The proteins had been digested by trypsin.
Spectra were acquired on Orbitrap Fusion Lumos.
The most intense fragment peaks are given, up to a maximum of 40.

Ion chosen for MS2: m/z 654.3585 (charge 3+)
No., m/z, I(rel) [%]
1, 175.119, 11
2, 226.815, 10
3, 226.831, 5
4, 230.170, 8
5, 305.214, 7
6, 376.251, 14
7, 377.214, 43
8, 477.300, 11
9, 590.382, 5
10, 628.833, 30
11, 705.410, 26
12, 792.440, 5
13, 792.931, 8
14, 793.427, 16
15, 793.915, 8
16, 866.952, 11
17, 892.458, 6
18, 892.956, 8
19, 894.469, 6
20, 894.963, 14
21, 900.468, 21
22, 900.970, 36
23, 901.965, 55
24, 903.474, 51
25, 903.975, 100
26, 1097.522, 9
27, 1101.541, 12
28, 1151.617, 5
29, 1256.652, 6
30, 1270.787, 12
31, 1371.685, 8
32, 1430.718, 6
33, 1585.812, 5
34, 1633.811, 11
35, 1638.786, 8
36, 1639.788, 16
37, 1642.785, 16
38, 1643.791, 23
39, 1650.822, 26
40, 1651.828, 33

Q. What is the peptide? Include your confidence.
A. [TMTpro]-ATIDSMNK[TMTpro]DTTR, confident

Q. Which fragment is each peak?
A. 175.12 -> y1; 377.21 -> y3; 1256.65 -> y8; 628.83 -> y8++; 1371.69 -> y9; 1585.81 -> y11; 376.25 -> b1; 477.30 -> b2; 590.38 -> b3; 705.41 -> b4; 792.44 -> b5; 792.93 -> b9++; 1151.62 -> y7-H2O; 305.21 -> whole tag

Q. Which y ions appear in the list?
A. y1, y3, y8, y9 and y11.

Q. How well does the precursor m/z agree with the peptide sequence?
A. The expected m/z is 654.3588, making the error -0.4 ppm.

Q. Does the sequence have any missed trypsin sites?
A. 1 found, after K8.

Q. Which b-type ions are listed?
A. b1, b2, b3, b4, b5 and b9.